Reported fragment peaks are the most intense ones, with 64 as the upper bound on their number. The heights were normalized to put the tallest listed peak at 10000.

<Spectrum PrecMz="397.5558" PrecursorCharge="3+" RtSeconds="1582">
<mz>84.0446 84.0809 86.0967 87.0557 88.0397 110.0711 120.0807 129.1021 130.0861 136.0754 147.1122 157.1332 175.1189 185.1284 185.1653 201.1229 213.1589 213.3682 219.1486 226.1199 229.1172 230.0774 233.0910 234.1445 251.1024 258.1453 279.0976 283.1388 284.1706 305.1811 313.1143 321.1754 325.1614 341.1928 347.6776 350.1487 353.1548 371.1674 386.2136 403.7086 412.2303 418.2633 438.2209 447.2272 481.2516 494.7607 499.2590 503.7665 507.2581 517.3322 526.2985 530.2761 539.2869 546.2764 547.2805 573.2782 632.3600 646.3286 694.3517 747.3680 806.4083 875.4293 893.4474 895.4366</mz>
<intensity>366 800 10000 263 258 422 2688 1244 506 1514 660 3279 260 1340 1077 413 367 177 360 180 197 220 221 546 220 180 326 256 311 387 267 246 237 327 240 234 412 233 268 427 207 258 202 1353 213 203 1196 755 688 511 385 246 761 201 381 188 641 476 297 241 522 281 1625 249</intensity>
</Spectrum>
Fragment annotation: imm. L/I 86.0967; a2 157.1332; y8 893.4474; y8^2 447.2272; b2 185.1284; y1-18 129.1021; imm. K-17 84.0809; y10^2 539.2869; y9^2 503.7665; y4 507.2581; y1 147.1122; y2 234.1445; y7 806.4083; y1-17 130.0861; y7^2 403.7086; int. LS 201.1229; y8-18 875.4293; imm. N 87.0557; y10-18^2 530.2761; y3 321.1754; y9-18^2 494.7607; y8-18^2 438.2209; int. LSG 258.1453
Best hit: IALSGNKWSSK
Estimated confidence: secure
PTMs: none | Precursor error: +0.0 ppm
Likely co-fragmented peptide: VLDNTFSAGHK [z=3] - b2 213.1589; y2 284.1706; y3 341.1928; y4 412.2303; y5 499.2590; y6 646.3286

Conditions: The origin of the sample is Maribacter sp. MAR_2009_72. Recorded for this sample: strain: MAR_2009_72 (DSM 29384); material: cells; medium: HaHa_100V with 0.3 g/L casamino acids; treatment: galactose; dose: 2 g/L; time: harvest at OD600 0.25. Proteins were subjected to digestion with trypsin. Setup: Q Exactive HF, HCD.